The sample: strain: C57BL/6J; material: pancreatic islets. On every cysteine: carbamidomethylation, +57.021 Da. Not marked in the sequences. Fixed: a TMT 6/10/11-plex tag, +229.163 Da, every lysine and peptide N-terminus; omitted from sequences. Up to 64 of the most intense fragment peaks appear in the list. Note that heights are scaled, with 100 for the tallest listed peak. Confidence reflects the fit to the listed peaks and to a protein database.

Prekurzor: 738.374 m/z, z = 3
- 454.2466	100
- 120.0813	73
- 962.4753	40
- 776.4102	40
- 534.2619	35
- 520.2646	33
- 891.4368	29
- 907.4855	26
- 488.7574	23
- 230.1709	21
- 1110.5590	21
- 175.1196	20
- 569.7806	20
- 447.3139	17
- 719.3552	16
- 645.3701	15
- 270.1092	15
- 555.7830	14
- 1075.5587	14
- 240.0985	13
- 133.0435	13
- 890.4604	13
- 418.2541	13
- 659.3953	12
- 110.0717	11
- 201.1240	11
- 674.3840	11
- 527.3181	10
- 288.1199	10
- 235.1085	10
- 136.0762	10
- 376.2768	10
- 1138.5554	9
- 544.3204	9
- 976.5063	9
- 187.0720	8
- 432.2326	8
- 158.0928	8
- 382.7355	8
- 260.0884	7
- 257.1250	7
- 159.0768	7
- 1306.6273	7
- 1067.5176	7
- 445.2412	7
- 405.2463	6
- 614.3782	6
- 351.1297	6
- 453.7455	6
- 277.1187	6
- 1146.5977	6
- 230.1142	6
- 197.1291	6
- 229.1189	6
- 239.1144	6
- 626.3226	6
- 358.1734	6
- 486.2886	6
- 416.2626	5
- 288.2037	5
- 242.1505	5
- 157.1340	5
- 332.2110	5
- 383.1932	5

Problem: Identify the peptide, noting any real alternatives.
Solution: RGTFTDCALAN(+0.98)MTQQIR
Confidence: high

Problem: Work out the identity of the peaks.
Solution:
120.0813: F immonium
133.0435: C(cam) immonium
158.0928: y1-NH3+
159.0768: internal GT
175.1196: y1+
187.0720: internal AN(+0.98)
230.1142: internal TQ
230.1709: intact tag
242.1505: internal QI
257.1250: internal QQ
288.2037: y2+
358.1734: internal TQQ
416.2626: y3+
445.2412: b6-H2O++
454.2466: b6++
527.3181: b3-NH3+
534.2619: b7++
569.7806: b8++
626.3226: b9++
645.3701: y5+
674.3840: b4-NH3+
719.3552: b11++
776.4102: y6+
890.4604: b6-NH3+
891.4368: y7+
907.4855: b6+
962.4753: y8+
1067.5176: b7+
1075.5587: y9+
1110.5590: a8+
1138.5554: b8+
1146.5977: y10+
1306.6273: y11+

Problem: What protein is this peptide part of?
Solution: Collagen alpha-2(VI) chain (Col6a2, Q02788), residues 145 to 161.

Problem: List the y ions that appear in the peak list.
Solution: y1, y2, y3, y5, y6, y7, y8, y9, y10 and y11.